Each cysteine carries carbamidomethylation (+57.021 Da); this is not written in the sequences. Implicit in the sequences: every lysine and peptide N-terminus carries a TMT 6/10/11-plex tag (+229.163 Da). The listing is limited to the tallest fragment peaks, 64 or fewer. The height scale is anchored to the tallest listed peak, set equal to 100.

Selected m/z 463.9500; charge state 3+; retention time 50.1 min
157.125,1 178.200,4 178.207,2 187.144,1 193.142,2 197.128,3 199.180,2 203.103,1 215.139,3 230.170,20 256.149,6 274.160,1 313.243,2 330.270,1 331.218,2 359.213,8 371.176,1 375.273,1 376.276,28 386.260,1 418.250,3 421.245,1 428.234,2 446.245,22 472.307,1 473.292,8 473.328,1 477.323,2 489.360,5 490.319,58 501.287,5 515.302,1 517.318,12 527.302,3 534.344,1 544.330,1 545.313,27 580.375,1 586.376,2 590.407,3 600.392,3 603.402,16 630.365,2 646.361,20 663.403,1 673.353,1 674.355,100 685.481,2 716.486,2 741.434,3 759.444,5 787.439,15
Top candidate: ESVEIINK
P(correct): 0.99
Mods: only the fixed ones | Molecular formula: C56[13C]8H110N12[15N]2O19 | Monoisotopic mass: 1388.8281 Da | Matched intensity: 84% | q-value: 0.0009 | From protein: Ornithine aminotransferase, mitochondrial (Oat, P29758) | Residues: 427-434 | Taxon: Mus musculus | Precursor neutral mass: 1388.828 Da | Stretches of unproven order: none
Peak identities:
* 376.276 = y(1)
* 490.319 = y(2)
* 603.402 = y(3)
* 716.486 = y(4)
* 359.213 = b(1)
* 446.245 = b(2)
* 545.313 = b(3)
* 674.355 = b(4)
* 787.439 = b(5)
* 472.307 = y(2)-18
* 473.292 = y(2)-17
* 586.376 = y(3)-17
* 428.234 = b(2)-18
* 527.302 = b(3)-18
* 331.218 = a(1)
* 418.250 = a(2)
* 517.318 = a(3)
* 646.361 = a(4)
* 759.444 = a(5)
* 230.170 = whole tag

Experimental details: Source species: Mus musculus. Sample conditions: run type: fraction series; material: liver; genotype: Hlcs floxed; time: 24 h fasted; tmt mix: eGFP-injected control and iCre-injected Hlcs liver knockout; fraction: 14. The proteins had been digested by trypsin. Setup: Orbitrap Fusion Lumos, HCD.